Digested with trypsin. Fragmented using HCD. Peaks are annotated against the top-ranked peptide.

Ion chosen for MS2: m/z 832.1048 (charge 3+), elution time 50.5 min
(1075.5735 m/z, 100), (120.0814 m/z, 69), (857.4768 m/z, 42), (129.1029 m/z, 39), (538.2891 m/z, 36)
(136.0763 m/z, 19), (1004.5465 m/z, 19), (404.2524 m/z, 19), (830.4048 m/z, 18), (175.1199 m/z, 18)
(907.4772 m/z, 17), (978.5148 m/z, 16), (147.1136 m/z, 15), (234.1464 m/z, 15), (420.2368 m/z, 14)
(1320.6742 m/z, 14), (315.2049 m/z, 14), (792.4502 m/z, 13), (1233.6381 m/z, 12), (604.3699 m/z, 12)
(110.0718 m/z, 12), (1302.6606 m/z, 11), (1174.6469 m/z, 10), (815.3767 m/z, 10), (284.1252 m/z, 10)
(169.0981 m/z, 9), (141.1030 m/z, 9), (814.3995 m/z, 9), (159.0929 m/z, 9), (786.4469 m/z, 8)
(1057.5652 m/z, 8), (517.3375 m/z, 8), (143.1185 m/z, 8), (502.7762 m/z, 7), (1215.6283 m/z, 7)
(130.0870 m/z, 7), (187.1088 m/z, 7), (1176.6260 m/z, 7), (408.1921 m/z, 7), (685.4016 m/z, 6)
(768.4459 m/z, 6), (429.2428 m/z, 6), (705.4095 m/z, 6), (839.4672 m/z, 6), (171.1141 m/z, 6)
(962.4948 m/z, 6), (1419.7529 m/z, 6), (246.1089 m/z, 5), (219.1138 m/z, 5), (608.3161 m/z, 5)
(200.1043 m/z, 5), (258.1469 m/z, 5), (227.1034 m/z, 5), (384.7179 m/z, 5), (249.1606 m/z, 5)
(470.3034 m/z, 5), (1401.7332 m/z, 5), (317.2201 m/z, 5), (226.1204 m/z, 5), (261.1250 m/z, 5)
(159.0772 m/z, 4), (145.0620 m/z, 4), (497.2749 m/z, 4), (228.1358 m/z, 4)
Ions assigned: 1075.5735 b11, 120.0814 immonium F, 857.4768 b9, 129.1029 y1-H2O, 1004.5465 b10, 404.2524 y4, 907.4772 y9, 978.5148 y10, 147.1136 y1, 234.1464 y2, 420.2368 b9-H2O^2, 1320.6742 y14, 792.4502 y8, 1233.6381 y13, 604.3699 y6, 1302.6606 y14-H2O, 1174.6469 b12, 284.1252 int. PAD, 169.0981 int. PA, 141.1030 int. PA-CO, 786.4469 b8, 1057.5652 b11-H2O, 517.3375 y5, 143.1185 int. AV-CO, 502.7762 b10^2, 1215.6283 y13-H2O, 130.0870 y1-NH3, 187.1088 int. VS, 1176.6260 y12, 429.2428 b9^2, 839.4672 b9-H2O, 171.1141 int. AV, 1419.7529 b15, 246.1089 int. SGT, 219.1138 int. AF, 608.3161 y13-H2O^2, 258.1469 int. ISG, 384.7179 b8-H2O^2, 470.3034 b4, 1401.7332 b15-H2O, 159.0772 int. GT, 145.0620 int. SG
Proposed peptide: KVEISGATAFAVSGTPADSTSIGLSK
Assignment confidence: 0.99
Modified residues: none
Formula: C108H180N28O39
Mass error: -1.5 ppm
Backbone bonds with an ion: 17 of 25
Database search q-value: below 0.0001
Precursor neutral mass: 2493.293 Da